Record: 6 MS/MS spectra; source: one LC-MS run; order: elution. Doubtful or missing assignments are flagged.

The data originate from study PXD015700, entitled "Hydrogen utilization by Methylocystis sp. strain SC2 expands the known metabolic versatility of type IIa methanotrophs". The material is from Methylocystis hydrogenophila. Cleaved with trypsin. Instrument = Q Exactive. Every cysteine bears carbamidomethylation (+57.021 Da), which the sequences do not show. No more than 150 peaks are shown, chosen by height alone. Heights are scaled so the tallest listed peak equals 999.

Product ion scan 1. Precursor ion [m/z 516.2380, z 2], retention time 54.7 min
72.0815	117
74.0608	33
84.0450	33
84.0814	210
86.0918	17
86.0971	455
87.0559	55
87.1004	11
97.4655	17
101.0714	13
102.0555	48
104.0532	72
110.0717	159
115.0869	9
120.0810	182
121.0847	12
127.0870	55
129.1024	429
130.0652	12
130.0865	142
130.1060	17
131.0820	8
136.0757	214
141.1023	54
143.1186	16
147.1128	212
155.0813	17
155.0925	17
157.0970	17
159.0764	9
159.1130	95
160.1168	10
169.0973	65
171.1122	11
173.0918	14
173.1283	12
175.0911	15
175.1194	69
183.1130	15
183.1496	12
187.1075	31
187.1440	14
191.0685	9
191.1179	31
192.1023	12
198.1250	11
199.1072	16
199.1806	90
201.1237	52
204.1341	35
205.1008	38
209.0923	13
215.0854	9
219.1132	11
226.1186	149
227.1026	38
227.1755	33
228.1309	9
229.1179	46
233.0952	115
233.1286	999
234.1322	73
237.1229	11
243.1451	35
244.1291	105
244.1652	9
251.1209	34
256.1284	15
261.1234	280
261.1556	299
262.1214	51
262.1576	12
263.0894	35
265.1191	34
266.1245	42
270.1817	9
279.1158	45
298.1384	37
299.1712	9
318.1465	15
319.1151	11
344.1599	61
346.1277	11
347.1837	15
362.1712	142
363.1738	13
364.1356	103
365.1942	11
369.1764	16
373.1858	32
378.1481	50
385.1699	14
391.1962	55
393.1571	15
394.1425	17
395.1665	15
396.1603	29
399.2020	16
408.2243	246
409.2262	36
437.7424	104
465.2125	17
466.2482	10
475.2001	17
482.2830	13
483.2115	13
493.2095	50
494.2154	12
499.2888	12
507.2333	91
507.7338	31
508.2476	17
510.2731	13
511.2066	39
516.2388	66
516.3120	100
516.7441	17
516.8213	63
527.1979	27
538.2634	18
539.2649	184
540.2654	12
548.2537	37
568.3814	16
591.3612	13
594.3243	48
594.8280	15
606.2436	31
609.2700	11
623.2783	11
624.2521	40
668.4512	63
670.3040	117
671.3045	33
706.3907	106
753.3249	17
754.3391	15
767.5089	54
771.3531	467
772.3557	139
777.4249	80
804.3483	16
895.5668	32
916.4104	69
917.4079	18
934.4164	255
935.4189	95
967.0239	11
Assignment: PYTMMFNK
Match probability: 99%
Residues whose order the peaks leave open: none
Fragment annotation:
233.13: a2
771.35: y6
129.10: y1-18
261.16: y2
261.12: b2
934.42: y7
408.22: y3
136.08: imm. Y
147.11: y1
84.08: imm. K-17
539.26: y4
120.08: imm. F
130.09: y1-17
362.17: b3
772.36: y6 M+1
670.30: y5
233.10: TM internal
244.13: y2-17
364.14: TMM internal
935.42: y7 M+1
507.23: p-18^2+
234.13: a2 M+1
104.05: imm. M
916.41: y7-18
516.24: p^2+
344.16: b3-18
87.06: imm. N
391.20: y3-17
493.21: b4
378.15: YTM-18 internal
279.12: MF internal
624.25: b5
511.21: TMMF internal
205.10: TM-28 internal
409.23: y3 M+1
243.15: y2-18
263.09: MM internal
265.12: YT internal
251.12: MF-28 internal
74.06: imm. T
671.30: y5 M+1
507.73: p-18^2+ M+1
606.24: b5-18
396.16: YTM internal
527.20: YTMM internal
917.41: y7-18 M+1
130.11: y1-18 M+1
516.74: p^2+ M+1
475.20: b4-18
393.16: MFN internal
363.17: b3 M+1
262.16: y2 M+1
540.27: y4 M+1
494.22: b4 M+1
121.08: imm. F M+1
346.13: TMM-18 internal
237.12: YT-28 internal
215.09: TM-18 internal

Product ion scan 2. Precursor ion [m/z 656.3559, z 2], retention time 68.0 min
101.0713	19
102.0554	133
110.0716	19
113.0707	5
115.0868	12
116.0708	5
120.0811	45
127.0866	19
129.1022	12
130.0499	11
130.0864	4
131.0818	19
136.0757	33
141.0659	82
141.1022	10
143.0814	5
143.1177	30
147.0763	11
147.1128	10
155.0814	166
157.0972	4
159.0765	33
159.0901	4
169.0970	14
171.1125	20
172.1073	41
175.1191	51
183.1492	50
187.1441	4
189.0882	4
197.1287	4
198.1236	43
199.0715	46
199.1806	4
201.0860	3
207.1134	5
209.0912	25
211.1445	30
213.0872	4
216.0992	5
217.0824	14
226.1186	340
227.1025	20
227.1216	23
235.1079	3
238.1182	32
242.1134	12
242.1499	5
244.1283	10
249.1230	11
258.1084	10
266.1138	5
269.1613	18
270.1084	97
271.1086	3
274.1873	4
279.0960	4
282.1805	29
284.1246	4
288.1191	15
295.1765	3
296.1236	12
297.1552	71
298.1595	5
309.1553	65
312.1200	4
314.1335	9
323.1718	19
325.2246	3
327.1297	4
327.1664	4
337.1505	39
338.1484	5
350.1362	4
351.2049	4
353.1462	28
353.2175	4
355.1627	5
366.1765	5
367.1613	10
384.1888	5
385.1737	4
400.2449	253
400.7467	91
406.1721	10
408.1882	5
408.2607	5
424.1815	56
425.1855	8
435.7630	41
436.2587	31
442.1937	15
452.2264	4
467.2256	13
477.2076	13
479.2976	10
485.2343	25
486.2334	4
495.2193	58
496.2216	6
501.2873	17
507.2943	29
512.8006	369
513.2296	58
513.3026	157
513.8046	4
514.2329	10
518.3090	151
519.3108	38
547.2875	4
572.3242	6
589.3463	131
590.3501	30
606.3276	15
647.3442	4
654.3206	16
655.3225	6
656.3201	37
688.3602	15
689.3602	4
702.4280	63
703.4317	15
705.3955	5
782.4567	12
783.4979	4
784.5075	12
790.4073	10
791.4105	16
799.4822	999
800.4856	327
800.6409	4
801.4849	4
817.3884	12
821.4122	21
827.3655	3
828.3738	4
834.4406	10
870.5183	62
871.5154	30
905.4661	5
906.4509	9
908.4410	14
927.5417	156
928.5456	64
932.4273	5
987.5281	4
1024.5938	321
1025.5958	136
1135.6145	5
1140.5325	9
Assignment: unassigned

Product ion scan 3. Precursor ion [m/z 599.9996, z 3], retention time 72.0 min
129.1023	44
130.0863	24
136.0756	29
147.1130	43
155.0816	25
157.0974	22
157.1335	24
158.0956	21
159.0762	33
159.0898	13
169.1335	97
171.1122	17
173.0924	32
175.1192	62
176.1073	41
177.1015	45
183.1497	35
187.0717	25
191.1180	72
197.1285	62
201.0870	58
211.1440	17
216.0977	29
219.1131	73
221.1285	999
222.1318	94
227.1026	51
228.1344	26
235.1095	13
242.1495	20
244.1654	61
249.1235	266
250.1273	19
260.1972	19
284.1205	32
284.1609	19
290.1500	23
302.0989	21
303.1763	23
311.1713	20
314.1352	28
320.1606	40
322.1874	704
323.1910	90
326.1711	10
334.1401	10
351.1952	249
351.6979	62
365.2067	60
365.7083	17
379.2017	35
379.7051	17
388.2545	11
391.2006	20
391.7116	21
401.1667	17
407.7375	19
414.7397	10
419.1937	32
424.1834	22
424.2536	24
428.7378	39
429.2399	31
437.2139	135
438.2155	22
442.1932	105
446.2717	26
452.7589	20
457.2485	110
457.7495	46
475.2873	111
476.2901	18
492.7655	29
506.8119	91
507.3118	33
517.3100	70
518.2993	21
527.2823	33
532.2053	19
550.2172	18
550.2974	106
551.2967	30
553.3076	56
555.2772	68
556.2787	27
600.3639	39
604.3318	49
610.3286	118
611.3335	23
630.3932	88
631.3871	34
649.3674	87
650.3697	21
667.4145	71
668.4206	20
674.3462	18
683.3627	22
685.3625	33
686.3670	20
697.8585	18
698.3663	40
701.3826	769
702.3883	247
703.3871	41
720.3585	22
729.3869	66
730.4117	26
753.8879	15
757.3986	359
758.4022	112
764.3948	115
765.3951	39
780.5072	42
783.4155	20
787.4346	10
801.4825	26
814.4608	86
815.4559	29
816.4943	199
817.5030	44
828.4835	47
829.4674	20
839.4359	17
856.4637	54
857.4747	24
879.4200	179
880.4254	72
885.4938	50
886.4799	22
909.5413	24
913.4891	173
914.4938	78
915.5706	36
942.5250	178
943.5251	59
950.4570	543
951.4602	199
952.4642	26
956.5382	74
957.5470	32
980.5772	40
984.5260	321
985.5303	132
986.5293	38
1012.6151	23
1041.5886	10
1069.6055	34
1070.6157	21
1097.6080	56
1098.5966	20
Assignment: GRPID[+14.0157]GFVGALPESQIK
Match probability: 65%
Runners-up: GR[+14.0157]PIDGFVGALPESQIK, probability 20%
Source protein: Co-chaperone YbbN (F7D13_02605, A0ABX6EEW0)
Fragment annotation (first sequence):
701.38: y6
757.40: b7
984.53: b10
351.20: y6^2+
702.39: y6 M+1
942.53: y9
913.49: b9
985.53: b10 M+1
610.33: b6
758.40: b7 M+1
475.29: y4
457.25: b9^2+
442.19: PESQ internal
814.46: y7
914.49: b9 M+1
555.28: PESQI internal
351.70: y6^2+ M+1
943.53: y9 M+1
553.31: b5
1097.61: b11
856.46: b8
885.49: y8
604.33: y5
457.75: b9^2+ M+1
129.10: y1-18
147.11: y1
703.39: y6 M+2
428.74: b8^2+
986.53: b10 M+2
379.20: b7^2+
429.24: b8^2+ M+1
492.77: b10^2+
314.14: PES internal
556.28: PESQI internal M+1
228.13: VGA internal
130.09: y1-17
857.47: b8 M+1
611.33: b6 M+1
242.15: GAL internal
260.20: y2
407.74: y7^2+
476.29: y4 M+1
839.44: b8-17
379.71: b7^2+ M+1
388.25: y3
1041.59: y10
334.14: D[+14.0157]GF internal

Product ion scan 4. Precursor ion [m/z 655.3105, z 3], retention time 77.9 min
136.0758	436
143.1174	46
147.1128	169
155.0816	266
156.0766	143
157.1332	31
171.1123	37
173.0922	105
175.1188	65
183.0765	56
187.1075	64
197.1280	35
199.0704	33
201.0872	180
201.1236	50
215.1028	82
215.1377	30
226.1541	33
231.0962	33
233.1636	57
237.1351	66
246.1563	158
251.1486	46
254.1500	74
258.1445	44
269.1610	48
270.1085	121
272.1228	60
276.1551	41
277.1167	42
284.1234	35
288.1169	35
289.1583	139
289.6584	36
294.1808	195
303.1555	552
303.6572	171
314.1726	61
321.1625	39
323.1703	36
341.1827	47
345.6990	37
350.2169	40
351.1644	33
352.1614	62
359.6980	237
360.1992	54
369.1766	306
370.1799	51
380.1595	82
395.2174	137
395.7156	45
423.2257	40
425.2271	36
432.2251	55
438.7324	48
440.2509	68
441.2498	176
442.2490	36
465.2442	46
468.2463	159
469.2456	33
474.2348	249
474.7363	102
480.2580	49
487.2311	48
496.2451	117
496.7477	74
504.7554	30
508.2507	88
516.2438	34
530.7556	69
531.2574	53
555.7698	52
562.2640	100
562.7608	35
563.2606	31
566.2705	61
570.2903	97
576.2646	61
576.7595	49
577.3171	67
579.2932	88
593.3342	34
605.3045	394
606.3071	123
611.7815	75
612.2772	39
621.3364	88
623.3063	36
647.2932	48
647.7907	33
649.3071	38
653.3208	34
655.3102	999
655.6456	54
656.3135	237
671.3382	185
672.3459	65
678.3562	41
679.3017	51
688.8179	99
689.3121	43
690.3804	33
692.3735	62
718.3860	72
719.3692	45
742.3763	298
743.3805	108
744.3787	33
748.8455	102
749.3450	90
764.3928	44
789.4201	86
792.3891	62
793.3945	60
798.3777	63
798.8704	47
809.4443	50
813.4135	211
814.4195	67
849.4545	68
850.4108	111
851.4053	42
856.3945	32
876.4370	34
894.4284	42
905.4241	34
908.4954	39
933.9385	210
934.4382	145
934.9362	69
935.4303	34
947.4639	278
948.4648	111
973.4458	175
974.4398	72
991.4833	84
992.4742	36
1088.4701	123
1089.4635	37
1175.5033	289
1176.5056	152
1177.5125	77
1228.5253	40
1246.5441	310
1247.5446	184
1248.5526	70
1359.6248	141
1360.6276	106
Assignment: PGVDVHLASDCAATEFFK
Match probability: 99%
Source protein: Enolase (eno, A0A3G8M187)
Residues whose order the peaks leave open: none
Fragment annotation:
655.31: p^3+
303.16: b6^2+
605.30: b6
1246.54: y11
369.18: b4
742.38: y6
1175.50: y10
155.08: b2
359.70: b7^2+
813.41: y7
933.94: y17^2+
294.18: y2
671.34: y5
1247.54: y11 M+1
441.25: y3
973.45: y8
303.66: b6^2+ M+1
147.11: y1
468.25: b5
1176.51: y10 M+1
934.44: y17^2+ M+1
1359.62: y12
395.22: b8^2+
606.31: b6 M+1
1088.47: y9
496.25: b10^2+
743.38: y6 M+1
1360.63: y12 M+1
173.09: AT internal
748.85: y13^2+
688.82: b14-18^2+
570.29: y4
749.35: y13^2+ M+1
789.42: b8
991.48: b10
215.10: VD internal
1177.51: y10 M+2
611.78: b12^2+
254.15: b3
496.75: b10^2+ M+1
718.39: b7
1248.55: y11 M+2
934.94: y17^2+ M+2
440.25: a5
814.42: y7 M+1
237.14: VH internal
672.35: y5 M+1
187.11: VD-28 internal
798.38: y14^2+
352.16: DVH internal
576.26: b11^2+
314.17: VDV internal
272.12: GVD internal
655.65: p^3+ M+1
360.20: b7^2+ M+1
370.18: b4 M+1
647.29: b13^2+
438.73: b9^2+
487.23: y8^2+
341.18: a4
465.24: DVHL internal
251.15: HL internal
395.72: b8^2+ M+1
277.12: EF internal
1228.53: y11-18
350.22: VHL internal
649.31: p-18^3+
442.25: y3 M+1
935.43: y17^2+ M+3
905.42: y16^2+
647.79: b13^2+ M+1
744.38: y6 M+2
231.10: TE internal
351.16: b4-18
226.15: a3
469.25: b5 M+1

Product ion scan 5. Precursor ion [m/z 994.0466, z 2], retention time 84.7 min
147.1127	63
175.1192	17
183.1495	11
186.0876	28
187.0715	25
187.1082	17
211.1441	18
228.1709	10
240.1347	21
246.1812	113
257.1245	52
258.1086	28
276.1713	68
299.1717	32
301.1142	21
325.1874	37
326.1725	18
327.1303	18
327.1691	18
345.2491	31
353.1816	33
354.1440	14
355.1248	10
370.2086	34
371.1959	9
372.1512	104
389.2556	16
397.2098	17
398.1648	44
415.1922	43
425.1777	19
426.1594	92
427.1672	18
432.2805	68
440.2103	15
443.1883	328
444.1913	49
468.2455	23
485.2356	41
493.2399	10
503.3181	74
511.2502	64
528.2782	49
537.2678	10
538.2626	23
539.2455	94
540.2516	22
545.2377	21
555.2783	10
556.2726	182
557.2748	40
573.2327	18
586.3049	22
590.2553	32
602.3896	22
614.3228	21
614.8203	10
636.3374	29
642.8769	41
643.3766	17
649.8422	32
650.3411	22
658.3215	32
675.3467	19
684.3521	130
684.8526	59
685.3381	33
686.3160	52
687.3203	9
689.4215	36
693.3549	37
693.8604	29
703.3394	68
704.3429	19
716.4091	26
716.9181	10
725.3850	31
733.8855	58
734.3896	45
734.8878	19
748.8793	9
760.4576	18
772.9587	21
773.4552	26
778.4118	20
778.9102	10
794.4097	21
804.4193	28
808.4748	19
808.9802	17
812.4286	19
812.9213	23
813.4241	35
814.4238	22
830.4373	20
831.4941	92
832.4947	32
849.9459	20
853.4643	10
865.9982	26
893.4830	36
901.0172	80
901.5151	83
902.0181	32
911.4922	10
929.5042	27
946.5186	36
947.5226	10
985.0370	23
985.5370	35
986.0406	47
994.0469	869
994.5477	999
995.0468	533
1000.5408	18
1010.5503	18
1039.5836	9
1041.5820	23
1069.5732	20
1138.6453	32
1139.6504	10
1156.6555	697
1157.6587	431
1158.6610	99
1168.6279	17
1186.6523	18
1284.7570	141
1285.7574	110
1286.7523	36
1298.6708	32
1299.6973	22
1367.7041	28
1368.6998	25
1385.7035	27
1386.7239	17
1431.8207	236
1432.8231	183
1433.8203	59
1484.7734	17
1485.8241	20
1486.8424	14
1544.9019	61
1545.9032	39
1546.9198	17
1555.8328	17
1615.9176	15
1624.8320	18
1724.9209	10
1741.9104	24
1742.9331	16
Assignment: unknown

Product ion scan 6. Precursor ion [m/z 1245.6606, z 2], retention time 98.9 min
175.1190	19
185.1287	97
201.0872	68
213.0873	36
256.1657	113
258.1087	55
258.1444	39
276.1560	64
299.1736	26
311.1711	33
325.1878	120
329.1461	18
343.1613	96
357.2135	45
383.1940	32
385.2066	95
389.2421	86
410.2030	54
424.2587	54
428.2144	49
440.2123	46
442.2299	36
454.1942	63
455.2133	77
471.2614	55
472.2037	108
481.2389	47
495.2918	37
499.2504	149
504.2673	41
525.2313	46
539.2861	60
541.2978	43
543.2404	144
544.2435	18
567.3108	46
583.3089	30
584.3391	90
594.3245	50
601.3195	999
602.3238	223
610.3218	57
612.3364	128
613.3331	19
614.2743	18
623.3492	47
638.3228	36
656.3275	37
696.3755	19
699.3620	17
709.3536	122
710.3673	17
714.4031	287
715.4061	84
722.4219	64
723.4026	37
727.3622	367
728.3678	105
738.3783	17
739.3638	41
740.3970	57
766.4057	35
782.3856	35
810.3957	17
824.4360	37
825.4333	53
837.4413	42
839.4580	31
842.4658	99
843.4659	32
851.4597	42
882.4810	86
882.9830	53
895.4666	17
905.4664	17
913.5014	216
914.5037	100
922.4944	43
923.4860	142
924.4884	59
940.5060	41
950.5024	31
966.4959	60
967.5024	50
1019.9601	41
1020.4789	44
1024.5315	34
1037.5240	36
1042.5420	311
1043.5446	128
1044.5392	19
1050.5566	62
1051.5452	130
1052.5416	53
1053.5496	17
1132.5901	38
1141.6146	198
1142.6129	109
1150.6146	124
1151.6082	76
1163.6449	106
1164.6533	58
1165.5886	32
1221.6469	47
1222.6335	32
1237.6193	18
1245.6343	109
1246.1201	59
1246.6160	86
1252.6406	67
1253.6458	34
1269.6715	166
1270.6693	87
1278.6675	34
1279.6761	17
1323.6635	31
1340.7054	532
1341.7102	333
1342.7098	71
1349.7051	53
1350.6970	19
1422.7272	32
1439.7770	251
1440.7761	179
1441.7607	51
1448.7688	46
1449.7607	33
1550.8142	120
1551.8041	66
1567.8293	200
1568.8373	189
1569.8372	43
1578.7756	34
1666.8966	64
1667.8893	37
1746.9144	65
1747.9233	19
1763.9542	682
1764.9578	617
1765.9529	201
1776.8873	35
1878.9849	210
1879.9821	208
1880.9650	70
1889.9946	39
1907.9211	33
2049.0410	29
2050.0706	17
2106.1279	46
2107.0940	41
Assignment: ALAEGGLDPVQVAQVEAQLPDIEK
Match probability: 99%
Residues whose order the peaks leave open: A1-L2, E23-K24
Fragment annotation:
601.32: y5
1763.95: y16
1764.96: y16 M+1
1340.71: y12
727.36: b8
1341.71: y12 M+1
1042.54: y9
714.40: y6
1439.78: y13
602.32: y5 M+1
913.50: y8
1878.98: y17
1879.98: y17 M+1
1765.95: y16 M+2
1567.83: y14
1141.61: y10
1568.84: y14 M+1
1440.78: y13 M+1
1269.67: y11
499.25: b6
923.49: b10
1051.55: b11
612.34: b7
1043.54: y9 M+1
1150.61: b12
709.35: b8-18
1550.81: y14-17
325.19: PVQ internal
256.17: b3
1142.61: y10 M+1
728.37: b8 M+1
914.50: y8 M+1
842.47: y7
185.13: b2
343.16: GGLD internal
385.21: b4
584.34: a7
1270.67: y11 M+1
882.48: y16^2+
389.24: y3
715.41: y6 M+1
455.21: PDIE internal
1151.61: b12 M+1
1342.71: y12 M+2
201.09: AE internal
1252.64: y11-17
1746.91: y16-17
276.16: y2
1666.90: y15
924.49: b10 M+1
258.11: AEG internal
424.26: PVQV internal
882.98: y16^2+ M+1
1349.71: b14
825.43: y7-17
1052.54: b11 M+1
594.32: b7-18
428.21: AQVE internal
481.24: b6-18
623.35: PVQVAQ internal
1221.65: b13
440.21: DPVQ internal
2106.13: y20
1448.77: b15
357.21: a4
1569.84: y14 M+2
504.27: y4
1889.99: b19
258.14: y2-18
1132.59: b12-18
1667.89: y15 M+1
495.29: PVQVA internal
442.23: b5
213.09: DP internal
1253.65: y11-17 M+1
1024.53: y9-18
1449.76: b15 M+1
383.19: GLDP internal
843.47: y7 M+1
583.31: y5-18
299.17: QVA internal
1044.54: y9 M+2
1350.70: b14 M+1
1747.92: y16-17 M+1
329.15: EAQ internal
905.47: b10-18
1053.55: b11 M+2